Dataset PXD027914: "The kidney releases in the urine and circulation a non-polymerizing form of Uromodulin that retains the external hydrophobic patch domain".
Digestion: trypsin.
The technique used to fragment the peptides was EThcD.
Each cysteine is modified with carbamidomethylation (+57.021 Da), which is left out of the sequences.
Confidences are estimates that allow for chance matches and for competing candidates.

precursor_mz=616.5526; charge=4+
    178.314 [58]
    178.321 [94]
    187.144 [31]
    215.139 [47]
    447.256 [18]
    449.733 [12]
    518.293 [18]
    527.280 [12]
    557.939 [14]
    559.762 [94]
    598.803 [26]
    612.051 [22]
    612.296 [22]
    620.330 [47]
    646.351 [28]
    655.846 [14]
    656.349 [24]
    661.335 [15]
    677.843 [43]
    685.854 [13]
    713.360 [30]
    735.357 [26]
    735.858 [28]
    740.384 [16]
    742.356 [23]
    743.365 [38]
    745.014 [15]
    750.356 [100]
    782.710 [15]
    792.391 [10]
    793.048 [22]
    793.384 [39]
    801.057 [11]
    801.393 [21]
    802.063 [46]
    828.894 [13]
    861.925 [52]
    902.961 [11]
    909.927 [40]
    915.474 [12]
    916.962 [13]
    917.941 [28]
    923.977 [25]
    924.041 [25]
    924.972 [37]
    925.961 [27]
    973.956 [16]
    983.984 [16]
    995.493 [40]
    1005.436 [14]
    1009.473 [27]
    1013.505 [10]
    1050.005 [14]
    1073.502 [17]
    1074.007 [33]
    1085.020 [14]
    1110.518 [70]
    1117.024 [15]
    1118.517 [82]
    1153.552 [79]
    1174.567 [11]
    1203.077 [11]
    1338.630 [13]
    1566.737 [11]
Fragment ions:
685.854	y11^2+
743.365	y12^2+ +D
557.939	y13^3+ +W
917.941	y14^2+ +Y
612.296	y14^3+
750.356	y18^3+
742.356	z6
449.733	z7^2+ +R
620.330	z10^2+ +LDI
677.843	z11^2+ +D
735.357	z12^2+ +D
909.927	z14^2+ +YW
973.956	z15^2+ +Q
1009.473	z16^2+ +A
1073.502	z17^2+ +Q
1117.024	z18^2+ +S
745.014	z18^3+
782.710	z19^3+ +I
215.139	b2 +TI
792.391	b7
447.256	c4
518.293	c5 +A
646.351	c6 +Q
995.493	c8 +YW
1110.518	c9 +D
1338.630	c11 +DL
1566.737	c13 +DI
861.925	c14^2+ +R
983.984	c16^2+ +FP
1085.020	c18^2+ +MA
1153.552	c19^2+ +H
187.144	a2
612.051	prec-H2O^4+
735.858	z12^2+ isotope
1074.007	z17^2+ isotope
Shortlist:
#1 TISQAQYWDDLDIRFPMAHR - very high
Explained intensity: 56%; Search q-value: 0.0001; Residues the ladder does not order: D12-I13, F15-P16, M17-A18